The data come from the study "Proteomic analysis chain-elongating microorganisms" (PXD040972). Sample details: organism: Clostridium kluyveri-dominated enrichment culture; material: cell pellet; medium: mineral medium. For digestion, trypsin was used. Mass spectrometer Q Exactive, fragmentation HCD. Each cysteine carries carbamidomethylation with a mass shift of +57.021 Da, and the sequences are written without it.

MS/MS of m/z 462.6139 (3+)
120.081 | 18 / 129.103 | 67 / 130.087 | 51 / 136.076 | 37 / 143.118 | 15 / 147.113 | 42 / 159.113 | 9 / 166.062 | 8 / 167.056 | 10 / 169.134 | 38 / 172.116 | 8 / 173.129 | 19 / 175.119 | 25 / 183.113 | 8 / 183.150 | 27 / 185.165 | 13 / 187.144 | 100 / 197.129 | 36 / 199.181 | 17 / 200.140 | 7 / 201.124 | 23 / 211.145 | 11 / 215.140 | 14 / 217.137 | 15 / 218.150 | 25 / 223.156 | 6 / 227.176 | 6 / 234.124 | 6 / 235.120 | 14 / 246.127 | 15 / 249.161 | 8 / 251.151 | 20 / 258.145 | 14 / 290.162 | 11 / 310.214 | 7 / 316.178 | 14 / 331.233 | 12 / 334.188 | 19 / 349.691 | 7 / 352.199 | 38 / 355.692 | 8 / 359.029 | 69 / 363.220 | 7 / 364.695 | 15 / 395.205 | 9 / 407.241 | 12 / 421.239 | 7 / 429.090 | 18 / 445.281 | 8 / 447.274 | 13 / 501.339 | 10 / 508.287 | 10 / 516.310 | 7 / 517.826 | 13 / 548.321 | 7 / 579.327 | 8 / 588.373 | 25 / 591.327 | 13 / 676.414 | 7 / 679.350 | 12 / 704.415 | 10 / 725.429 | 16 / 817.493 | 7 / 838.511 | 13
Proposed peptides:
- TLHPVIHSGILAK (99%)
Formula: C64H108N18O16
Share of listed intensity explained: 50%
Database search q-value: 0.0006
Precursor neutral mass: 1384.820 Da
Stretches of unproven order: T1-L2, P4-V5, G9-I10
Interpreted peaks:
a2: 187.144
y1-H2O: 129.103
y1-NH3: 130.087
y1: 147.113
b3: 352.199
b2-H2O: 197.129
y2: 218.150
y6: 588.373
y2-NH3: 201.124
b3-H2O: 334.188
y7: 725.429
int. SGI: 258.145
b2: 215.140
int. LHPV: 447.274
y8: 838.511
int. PVIHSG: 591.327
y10 2+: 517.826
y3: 331.233
y5: 501.339
int. IHSG: 395.205
b5: 548.321
y2-H2O: 200.140
y7 2+: 363.220
int. PVI: 310.214